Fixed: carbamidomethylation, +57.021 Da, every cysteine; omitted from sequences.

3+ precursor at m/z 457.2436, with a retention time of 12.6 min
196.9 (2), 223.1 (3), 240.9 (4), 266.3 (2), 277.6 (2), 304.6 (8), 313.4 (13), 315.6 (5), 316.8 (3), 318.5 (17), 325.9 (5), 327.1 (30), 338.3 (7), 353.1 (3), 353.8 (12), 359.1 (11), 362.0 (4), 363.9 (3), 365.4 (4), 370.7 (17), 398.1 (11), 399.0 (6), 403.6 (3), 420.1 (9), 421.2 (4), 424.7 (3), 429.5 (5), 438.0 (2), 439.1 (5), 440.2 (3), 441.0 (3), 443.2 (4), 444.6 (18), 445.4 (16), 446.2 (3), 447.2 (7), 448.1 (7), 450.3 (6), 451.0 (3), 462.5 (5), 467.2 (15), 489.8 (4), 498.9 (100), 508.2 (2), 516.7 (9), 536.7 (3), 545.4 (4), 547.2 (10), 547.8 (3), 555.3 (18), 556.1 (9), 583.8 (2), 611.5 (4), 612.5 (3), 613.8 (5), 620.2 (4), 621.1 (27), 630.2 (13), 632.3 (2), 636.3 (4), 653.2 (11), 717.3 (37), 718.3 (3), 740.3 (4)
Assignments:
y3	467.2
y4	630.2
y5	717.3
y5 2+	359.1
y10 2+	621.1
b5 2+	277.6
b6	653.2
b6 2+	327.1
b7	740.3
b7 2+	370.7
b9 2+	516.7
y5 isotope	718.3
Best match: KKAEPVSYEYR
Match probability: 99%
Modifications: none | Monoisotopic mass: 1368.7038 Da | Share of listed intensity explained: 31% | Bonds covered: 6 of 10 | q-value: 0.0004 | Protein's organism: Trichococcus patagoniensis | Precursor neutral mass: 1368.709 Da | Residues the ladder does not order: K2-P5, Y10-R11

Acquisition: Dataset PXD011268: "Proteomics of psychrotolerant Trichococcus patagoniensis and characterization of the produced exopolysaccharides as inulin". The origin of the sample is Trichococcus patagoniensis. Experimental condition: strain: DSM 18806T; material: cells; treatment: growth at 0 °C; extract: French press lysate, in-gel tryptic digest; fraction: gel slice b. Proteolysis: trypsin. Measured on LTQ Orbitrap (CID). The fragment scans are low resolution (about ±0.5 m/z).